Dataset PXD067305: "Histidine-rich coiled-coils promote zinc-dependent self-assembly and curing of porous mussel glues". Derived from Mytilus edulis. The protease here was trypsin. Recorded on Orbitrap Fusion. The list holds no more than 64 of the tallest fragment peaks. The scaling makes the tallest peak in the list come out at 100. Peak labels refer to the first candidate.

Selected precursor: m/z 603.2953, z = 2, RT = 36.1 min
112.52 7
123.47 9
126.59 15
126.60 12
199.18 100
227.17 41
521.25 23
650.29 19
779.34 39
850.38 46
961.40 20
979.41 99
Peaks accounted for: y4 521.25, y5 650.29, y6 779.34, y7 850.38, y8 979.41, b2 227.17, y8-H2O 961.40, a2 199.18
Peptide call: LLEAEETNMR
P(correct): 99%
Modified residues: none; Elemental formula: C49H84N14O19S; Calculated mass: 1204.5758 Da; Intensity explained: 90%; Protein's organism: Mytilus edulis; Stretches of unproven order: T7-R10